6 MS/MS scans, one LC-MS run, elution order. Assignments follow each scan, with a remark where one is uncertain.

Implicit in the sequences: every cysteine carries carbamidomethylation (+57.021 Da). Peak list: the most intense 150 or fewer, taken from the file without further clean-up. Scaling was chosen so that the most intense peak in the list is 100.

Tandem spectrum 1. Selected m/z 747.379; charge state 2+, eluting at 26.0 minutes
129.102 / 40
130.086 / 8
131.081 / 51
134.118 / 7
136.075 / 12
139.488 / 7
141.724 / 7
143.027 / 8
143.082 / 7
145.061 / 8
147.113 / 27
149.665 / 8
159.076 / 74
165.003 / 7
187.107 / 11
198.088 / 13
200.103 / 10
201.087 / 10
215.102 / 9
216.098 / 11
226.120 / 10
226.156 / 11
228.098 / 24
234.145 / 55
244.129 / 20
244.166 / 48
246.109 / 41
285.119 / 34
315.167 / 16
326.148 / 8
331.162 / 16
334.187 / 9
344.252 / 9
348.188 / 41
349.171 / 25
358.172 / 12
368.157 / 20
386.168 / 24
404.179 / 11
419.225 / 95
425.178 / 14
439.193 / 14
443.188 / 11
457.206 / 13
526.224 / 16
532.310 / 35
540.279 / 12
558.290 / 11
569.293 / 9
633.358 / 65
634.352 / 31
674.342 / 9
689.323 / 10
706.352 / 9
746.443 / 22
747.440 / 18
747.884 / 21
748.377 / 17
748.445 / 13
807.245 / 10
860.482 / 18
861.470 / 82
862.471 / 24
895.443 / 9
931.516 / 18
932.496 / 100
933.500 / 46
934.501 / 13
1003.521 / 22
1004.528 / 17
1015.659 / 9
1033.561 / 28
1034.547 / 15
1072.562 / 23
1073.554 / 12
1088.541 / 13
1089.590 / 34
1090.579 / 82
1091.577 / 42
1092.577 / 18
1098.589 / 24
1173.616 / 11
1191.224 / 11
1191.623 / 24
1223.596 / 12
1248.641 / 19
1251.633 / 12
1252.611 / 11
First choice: SASGTGTAN[+0.9840]LTIANSK
Est. probability: 95%
Close rivals: none
Mods: deamidation on N9 | Molecular formula: C60H104N18O26 | Share of listed intensity explained: 61%
Annotated peaks:
y1-H2O 129.10
y1-NH3 130.09
a2 131.08
internal SG 145.06
y1 147.11
b2 159.08
internal ASG-H2O 198.09
internal ASG 216.10
b3-H2O 228.10
y2 234.15
b3 246.11
b4-H2O 285.12
y3-NH3 331.16
y3 348.19
b5-H2O 386.17
b5 404.18
y4 419.23
b6-H2O 443.19
y5 532.31
y6 633.36
y8 861.47
y8 isotope 862.47
y9 932.50
y9 isotope 933.50
y9 2nd isotope 934.50
y10 1033.56
y11-H2O 1072.56
y11 1090.58
y11 isotope 1091.58
y11 2nd isotope 1092.58
y12-H2O 1173.62
y12 1191.62
y13 1248.64

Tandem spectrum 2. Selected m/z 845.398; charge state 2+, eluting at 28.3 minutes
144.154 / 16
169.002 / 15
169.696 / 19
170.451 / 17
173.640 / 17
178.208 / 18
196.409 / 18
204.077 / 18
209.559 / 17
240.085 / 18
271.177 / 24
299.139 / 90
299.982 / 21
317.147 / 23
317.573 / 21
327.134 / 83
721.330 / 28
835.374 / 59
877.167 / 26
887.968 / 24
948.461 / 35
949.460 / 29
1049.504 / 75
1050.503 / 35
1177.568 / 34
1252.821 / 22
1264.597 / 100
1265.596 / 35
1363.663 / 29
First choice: YYVSQTINGCE[+14.0157]SVR
Est. probability: 85%
Close rivals: other (confidence 15%)
Mods: methylation on E11 | Molecular formula: C72H112N20O25S | Share of listed intensity explained: 68%
Annotated peaks:
a2 299.14
internal SQT 317.15
b2 327.13
y6 721.33
y7 835.37
y8 948.46
y8 isotope 949.46
y9 1049.50
y9 isotope 1050.50
y10 1177.57
y11 1264.60
y11 isotope 1265.60
y12 1363.66

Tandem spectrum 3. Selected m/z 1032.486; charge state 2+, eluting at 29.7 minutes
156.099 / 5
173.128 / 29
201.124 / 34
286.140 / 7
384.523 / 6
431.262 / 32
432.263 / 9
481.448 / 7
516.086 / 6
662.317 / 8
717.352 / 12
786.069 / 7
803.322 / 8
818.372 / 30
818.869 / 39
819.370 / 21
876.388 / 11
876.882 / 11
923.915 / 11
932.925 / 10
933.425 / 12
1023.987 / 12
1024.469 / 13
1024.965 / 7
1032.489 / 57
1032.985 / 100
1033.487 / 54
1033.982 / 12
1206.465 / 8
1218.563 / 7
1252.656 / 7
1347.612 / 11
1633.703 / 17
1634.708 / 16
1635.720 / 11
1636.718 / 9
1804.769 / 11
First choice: SILN[+0.9840]GEENRGFEGNDGNLK
Est. probability: 85%
Close rivals: other (confidence 15%)
Mods: deamidation on N4 | Molecular formula: C85H134N26O34 | Share of listed intensity explained: 79%
Annotated peaks:
a2 173.13
b2 201.12
internal LN[+0.9840]G 286.14
y4 431.26
y4 isotope 432.26
y7 717.35
y15++ 818.37
y15++ isotope 818.87
y15++ 2nd isotope 819.37
y17-NH3++ 923.92
prec++ 1032.49
prec++ isotope 1032.99
prec++ 2nd isotope 1033.49
prec++ 3rd isotope 1033.98
b11 1218.56
b12 1347.61
b15 1633.70
b15 isotope 1634.71
b15 2nd isotope 1635.72
b15 3rd isotope 1636.72
b17 1804.77

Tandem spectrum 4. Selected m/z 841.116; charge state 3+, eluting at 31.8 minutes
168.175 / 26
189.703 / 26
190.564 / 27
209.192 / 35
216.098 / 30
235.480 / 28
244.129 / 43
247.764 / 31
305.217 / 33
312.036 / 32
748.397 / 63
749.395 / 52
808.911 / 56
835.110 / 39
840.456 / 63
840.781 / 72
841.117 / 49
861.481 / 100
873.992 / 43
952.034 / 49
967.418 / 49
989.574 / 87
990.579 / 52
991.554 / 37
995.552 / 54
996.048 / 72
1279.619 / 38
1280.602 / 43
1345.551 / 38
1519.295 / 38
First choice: ATDN[+0.9840]KSGVTTLNNTIKIATVSTNR isolated at M+1
Est. probability: 80%
Close rivals: ATDNKSGVTTLNNTIKIATVSTNR isolated at M+2 (confidence 10%)
The extra dalton could be deamidation or an isotope peak.
Annotated peaks for the first candidate:
internal SGV 244.13
y7 748.40
y7 isotope 749.40
prec-NH3+++ 835.11
prec+++ 840.78
prec+++ isotope 841.12
y8 861.48
y16++ 873.99
y18++ 952.03
y9 989.57
y9 isotope 990.58
y19++ 995.55
y19++ isotope 996.05

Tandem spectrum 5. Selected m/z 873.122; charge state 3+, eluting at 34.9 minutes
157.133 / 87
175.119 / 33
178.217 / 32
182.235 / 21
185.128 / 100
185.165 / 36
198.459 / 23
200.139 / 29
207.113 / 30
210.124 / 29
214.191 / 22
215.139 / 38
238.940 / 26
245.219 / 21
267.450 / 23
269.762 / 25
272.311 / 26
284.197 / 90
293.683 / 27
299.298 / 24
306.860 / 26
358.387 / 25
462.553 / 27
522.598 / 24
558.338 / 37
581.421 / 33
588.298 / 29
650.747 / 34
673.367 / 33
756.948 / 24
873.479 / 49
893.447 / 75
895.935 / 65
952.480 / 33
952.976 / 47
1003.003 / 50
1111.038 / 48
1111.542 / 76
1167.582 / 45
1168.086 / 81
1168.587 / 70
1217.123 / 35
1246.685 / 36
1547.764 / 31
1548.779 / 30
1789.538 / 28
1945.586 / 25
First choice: AIVLSETLDQAN[+0.9840]DKFLANDKSPAR
Est. probability: 45%
Close rivals: AIVLSETLDQANDKFLAN[+0.9840]DKSPAR (confidence 30%); AIVLSETLDQ[+0.9840]ANDKFLANDKSPAR (confidence 5%); other (confidence 20%)
Same sequence; the site is what is uncertain.
Annotated peaks for the first candidate:
a2 157.13
y1 175.12
b2 185.13
y4-NH3++ 207.11
internal TL 215.14
b3 284.20
y5 558.34
y6 673.37
y16++ 895.94
y17++ 952.48
y17++ isotope 952.98
y18++ 1003.00
y20++ 1111.04
y20++ isotope 1111.54
y21++ 1167.58
y21++ isotope 1168.09
y21++ 2nd isotope 1168.59
y22++ 1217.12
y11 1246.69
y14 1547.76
y14 isotope 1548.78

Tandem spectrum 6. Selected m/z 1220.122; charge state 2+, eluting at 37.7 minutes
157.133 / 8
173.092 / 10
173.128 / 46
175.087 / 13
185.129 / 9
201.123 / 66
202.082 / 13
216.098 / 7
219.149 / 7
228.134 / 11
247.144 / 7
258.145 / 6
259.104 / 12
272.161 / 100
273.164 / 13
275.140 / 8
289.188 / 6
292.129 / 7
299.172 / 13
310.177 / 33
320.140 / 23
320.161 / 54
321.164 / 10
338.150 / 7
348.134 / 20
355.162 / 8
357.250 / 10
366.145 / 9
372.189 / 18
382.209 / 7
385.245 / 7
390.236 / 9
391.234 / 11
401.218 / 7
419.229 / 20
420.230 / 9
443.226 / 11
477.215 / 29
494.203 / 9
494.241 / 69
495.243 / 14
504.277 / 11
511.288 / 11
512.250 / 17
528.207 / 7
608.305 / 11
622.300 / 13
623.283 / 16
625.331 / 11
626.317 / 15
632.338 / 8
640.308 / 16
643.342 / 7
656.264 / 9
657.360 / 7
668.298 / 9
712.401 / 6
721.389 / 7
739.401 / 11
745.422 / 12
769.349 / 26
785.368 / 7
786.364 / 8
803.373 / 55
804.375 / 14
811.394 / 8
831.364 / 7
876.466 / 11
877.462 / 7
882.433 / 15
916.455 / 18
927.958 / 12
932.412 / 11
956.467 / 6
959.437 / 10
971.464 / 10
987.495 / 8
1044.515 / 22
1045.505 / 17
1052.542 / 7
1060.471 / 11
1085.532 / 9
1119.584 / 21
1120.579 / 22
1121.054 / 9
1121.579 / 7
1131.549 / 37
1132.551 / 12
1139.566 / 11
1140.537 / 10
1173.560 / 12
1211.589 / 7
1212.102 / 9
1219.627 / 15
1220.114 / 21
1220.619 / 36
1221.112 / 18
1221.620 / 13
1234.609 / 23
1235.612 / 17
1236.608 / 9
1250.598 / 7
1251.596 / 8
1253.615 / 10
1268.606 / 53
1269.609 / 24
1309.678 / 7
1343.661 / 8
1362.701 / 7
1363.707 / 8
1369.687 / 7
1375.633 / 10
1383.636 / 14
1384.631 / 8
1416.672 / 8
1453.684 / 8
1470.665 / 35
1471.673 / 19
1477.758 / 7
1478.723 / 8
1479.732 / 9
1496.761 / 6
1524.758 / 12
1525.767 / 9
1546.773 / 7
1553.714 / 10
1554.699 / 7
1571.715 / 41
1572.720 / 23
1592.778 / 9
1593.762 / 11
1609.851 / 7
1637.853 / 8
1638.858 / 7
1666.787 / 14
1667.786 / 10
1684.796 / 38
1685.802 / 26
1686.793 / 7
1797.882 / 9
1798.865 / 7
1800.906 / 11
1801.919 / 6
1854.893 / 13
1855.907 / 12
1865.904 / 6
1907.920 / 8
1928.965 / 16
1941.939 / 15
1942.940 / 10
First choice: TAFVLSNIDDKN[+0.9840]GSVMLQNTAAK isolated at M+1
Est. probability: 75%
Close rivals: other (confidence 25%)
Annotated peaks:
b2 173.09
y2-NH3 201.12
y3-NH3 272.16
y3-NH3 isotope 273.16
y3 289.19
b3 320.16
b3 isotope 321.16
y4 390.24
a4 391.23
b4-H2O 401.22
b4 419.23
b4 isotope 420.23
y5 504.28
y6 632.34
y7 745.42
y8 876.47
y8 isotope 877.46
y11 1119.58
y11 isotope 1120.58
y11 2nd isotope 1121.58
y12 1234.61
y12 isotope 1235.61
y12 2nd isotope 1236.61
y13 1362.70
y13 isotope 1363.71

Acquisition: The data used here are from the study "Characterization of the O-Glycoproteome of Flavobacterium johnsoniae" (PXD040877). The sample was sourced from Flavobacterium johnsoniae UW101. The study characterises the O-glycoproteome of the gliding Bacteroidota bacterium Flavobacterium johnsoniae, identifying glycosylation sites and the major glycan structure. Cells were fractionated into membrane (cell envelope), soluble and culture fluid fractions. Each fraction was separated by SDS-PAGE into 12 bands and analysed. Conditions of this sample: strain: UW101; extract: SDS-PAGE gel bands, trypsin digest. The peptides come from proteins digested with trypsin. Mass spectrometer used: Orbitrap Fusion Lumos.